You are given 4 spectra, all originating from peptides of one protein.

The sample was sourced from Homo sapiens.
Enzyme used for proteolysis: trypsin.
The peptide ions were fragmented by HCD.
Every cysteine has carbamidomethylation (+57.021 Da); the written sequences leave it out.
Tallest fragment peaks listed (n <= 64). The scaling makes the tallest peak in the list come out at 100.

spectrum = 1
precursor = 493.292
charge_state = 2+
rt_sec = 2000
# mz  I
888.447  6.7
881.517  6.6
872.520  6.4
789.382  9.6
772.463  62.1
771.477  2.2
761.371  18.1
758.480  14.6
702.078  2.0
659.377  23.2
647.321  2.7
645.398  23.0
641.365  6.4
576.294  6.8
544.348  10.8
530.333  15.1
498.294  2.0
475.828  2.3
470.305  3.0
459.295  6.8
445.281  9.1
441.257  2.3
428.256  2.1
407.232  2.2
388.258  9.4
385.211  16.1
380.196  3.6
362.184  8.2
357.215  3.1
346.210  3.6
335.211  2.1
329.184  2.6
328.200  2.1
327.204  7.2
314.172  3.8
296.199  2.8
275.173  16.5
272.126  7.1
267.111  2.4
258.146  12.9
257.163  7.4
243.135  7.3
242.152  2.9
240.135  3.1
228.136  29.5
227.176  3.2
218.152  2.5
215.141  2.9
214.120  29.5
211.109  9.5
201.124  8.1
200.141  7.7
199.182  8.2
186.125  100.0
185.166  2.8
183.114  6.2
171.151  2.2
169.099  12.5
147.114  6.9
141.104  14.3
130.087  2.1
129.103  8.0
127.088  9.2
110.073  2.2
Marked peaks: 147.114 y1 +K; 275.173 y2 +Q; 388.258 y3 +I; 459.295 y4 +A; 530.333 y5 +A; 659.377 y6 +Q[Deamidated]; 772.463 y7 +L; 214.120 b2 +NV; 327.204 b3 +L; 129.103 y1-H2O; 130.087 y1-NH3; 257.163 y2-H2O; 258.146 y2-NH3; 186.125 a2; 215.141 internal LQ[Deamidated]-CO; 242.152 internal IQ; 243.135 internal LQ[Deamidated]; 272.126 internal Q[Deamidated]AA; 314.172 internal LQ[Deamidated]A; 385.211 internal LQ[Deamidated]AA
Leading candidate: NVLQ[Deamidated]AAIQK, probability 99%

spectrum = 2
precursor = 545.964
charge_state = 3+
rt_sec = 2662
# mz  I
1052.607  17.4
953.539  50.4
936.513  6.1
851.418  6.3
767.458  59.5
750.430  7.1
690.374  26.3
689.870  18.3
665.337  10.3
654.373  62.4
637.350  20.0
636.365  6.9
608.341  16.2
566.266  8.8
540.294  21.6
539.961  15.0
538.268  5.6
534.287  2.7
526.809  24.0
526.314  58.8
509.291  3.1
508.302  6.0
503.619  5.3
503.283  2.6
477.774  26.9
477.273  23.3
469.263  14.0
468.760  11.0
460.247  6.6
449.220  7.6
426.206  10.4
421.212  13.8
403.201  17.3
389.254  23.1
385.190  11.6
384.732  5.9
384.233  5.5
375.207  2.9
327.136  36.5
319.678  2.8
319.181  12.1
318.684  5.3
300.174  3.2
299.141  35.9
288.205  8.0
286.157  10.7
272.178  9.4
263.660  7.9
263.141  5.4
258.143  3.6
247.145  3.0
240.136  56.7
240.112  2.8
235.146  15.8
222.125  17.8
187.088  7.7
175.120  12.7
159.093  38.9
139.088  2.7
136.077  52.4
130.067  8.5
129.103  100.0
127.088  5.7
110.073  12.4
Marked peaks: 175.120 y1 +R; 288.205 y2 +L; 389.254 y3 +T; 526.314 y4 +H; 263.660 y4^2+; 654.373 y5 +Q; 767.458 y6 +L; 384.233 y6^2+; 953.539 y7 +W; 477.273 y7^2+; 1052.607 y8 +V; 526.809 y8^2+; 608.341 y9^2+ +Y; 689.870 y10^2+ +Y; 421.212 b3 +EKY; 508.302 y4-H2O; 509.291 y4-NH3; 636.365 y5-H2O; 637.350 y5-NH3; 318.684 y5-H2O^2+; 319.181 y5-NH3^2+; 750.430 y6-NH3; 936.513 y7-NH3; 468.760 y7-NH3^2+; 240.136 b2-H2O; 403.201 b3-H2O; 566.266 b4-H2O; 665.337 b5-H2O; 851.418 b6-H2O; 539.961 parent-H2O^3+; 235.146 internal YV-CO; 263.141 internal YV; 272.178 internal WL-CO; 286.157 internal VW; 299.141 internal YY-CO; 300.174 internal WL; 327.136 internal YY; 426.206 internal YYV; 449.220 internal YVW; 110.073 immonium H; 136.077 immonium Y; 159.093 immonium W; 477.774 y7^2+ isotope; 540.294 parent-H2O^3+ isotope; 690.374 y10^2+ isotope
Leading candidate: EKYYVWLQHTLR, probability 99%

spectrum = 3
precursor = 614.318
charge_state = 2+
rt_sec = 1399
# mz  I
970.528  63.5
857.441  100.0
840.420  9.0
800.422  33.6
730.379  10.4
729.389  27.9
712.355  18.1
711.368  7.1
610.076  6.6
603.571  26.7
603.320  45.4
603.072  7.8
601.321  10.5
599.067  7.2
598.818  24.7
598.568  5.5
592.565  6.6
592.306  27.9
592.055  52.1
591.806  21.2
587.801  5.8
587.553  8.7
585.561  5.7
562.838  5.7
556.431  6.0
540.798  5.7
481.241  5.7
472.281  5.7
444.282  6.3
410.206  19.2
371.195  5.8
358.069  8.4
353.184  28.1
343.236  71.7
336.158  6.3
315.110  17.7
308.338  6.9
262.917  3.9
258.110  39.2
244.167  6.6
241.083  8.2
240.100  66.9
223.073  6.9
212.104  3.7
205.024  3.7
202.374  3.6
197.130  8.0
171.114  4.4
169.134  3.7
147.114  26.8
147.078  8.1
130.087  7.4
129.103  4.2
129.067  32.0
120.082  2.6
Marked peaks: 147.114 y1 +K; 343.236 y3 +PV; 472.281 y4 +E; 601.321 y5 +Q[Deamidated]; 729.389 y6 +Q; 800.422 y7 +A; 857.441 y8 +G; 970.528 y9 +L; 258.110 b2 +EQ; 371.195 b3 +L; 129.103 y1-H2O; 130.087 y1-NH3; 711.368 y6-H2O; 712.355 y6-NH3; 840.420 y8-NH3; 540.798 y10-H2O^2+; 240.100 b2-H2O; 241.083 b2-NH3; 353.184 b3-H2O; 410.206 b4-H2O; 481.241 b5-H2O; 129.067 internal GA; 169.134 internal PV-CO; 171.114 internal LG; 197.130 internal PV
Leading candidate: EQLGAQQ[Deamidated]EPVK, probability 98%

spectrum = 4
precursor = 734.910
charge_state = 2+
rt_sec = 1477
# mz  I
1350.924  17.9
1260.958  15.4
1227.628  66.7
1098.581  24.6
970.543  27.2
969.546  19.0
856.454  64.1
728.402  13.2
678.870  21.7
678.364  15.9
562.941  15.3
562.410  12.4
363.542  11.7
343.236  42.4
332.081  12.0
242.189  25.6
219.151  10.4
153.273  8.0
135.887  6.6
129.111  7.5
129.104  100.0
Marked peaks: 343.236 y3 +PVK; 728.402 y6 +QQE; 856.454 y8 +GA; 969.546 y9 +L; 1098.581 y10 +Q[Deamidated]; 1227.628 y11 +E; 678.364 y12^2+ +K; 242.189 b2 +LK; 129.104 y1-H2O; 678.870 y12^2+ isotope
Leading candidate: LKEQ[Deamidated]LGAQQEPVK, probability 99%

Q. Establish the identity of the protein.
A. CASP8 and FADD-like apoptosis regulator (CFLAR, O15519).

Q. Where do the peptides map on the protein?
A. NVLQAAIQK (184-192), LKEQLGAQQEPVK (213-225), EQLGAQQEPVK (215-225), EKYYVWLQHTLR (461-472).

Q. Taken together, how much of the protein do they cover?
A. 34 of 480 residues (7%).